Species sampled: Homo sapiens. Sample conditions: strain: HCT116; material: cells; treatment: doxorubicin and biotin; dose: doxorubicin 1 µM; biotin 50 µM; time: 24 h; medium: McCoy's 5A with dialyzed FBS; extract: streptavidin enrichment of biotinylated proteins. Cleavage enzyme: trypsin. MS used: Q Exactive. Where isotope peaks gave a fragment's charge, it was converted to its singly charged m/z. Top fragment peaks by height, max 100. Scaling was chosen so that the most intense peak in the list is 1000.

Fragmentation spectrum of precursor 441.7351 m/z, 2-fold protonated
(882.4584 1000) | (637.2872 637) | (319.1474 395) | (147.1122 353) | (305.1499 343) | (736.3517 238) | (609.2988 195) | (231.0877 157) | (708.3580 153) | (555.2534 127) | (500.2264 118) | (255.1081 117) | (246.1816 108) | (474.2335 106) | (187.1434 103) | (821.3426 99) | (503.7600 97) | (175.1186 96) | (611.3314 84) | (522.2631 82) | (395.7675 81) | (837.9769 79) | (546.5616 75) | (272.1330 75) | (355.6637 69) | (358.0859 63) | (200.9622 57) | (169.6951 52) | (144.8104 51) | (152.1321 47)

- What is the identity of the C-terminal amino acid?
  K, that is, lysine.

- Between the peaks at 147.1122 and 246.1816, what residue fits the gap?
  They sit 99.0694 apart, and that matches valine (V) (residue mass 99.0684).

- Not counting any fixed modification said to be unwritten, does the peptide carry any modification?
  Modifications to report: none.

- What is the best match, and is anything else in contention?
  * DRPMHVK (95%)

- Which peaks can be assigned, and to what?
  y1+ = 147.1122, y2+ = 246.1816, b2-NH3+ = 255.1081, b2+ = 272.1330, b5++ = 319.1474, b4+ = 500.2264, y5+ = 611.3314, b5+ = 637.2872, a6+ = 708.3580, b6+ = 736.3517, parent+ = 882.4584

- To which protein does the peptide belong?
  Heterogeneous nuclear ribonucleoprotein M (HNRNPM, P52272), residues 271 to 277 (not unique: other genes encoding it, 1).

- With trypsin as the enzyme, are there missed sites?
  The peptide contains none.